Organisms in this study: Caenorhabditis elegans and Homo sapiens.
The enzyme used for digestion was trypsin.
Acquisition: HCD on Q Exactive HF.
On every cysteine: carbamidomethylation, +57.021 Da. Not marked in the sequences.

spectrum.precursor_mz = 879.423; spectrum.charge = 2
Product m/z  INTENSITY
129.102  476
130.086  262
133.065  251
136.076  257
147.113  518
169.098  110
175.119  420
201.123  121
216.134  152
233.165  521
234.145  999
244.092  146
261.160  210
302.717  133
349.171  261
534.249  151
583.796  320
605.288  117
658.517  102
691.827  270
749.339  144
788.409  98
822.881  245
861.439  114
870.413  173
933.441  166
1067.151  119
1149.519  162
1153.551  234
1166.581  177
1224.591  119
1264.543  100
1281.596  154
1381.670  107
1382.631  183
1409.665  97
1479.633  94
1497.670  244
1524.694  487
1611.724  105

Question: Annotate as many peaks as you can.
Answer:
y1-H2O: 129.102
y1-NH3: 130.086
imm(Y): 136.076
y1: 147.113
y2-H2O: 216.134
a2: 233.165
y2: 234.145
internal-QD: 244.092
b2: 261.160
y3: 349.171
y5: 534.249
y10++: 583.796
y6: 605.288
y12++: 691.827
y13++: 749.339
y14++: 822.881
b7: 861.439
precursor-H2O++: 870.413
b9: 1153.551
y10: 1166.581
b10: 1224.591
b11: 1281.596
a12: 1381.670
y12: 1382.631
b12: 1409.665
y13: 1497.670
b13: 1524.694
b14: 1611.724

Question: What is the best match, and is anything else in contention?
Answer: {"IFDTDIRYEAGQDSK": "very strong"}

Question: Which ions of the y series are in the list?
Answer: y1, y2, y3, y5, y6, y10, y12, y13 and y14.

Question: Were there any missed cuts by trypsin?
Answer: 1, after R7.

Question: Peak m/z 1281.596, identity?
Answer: At m/z 1281.596: b11, corresponding to the first 11 residues (IFDTDIRYEAG), charge 1+.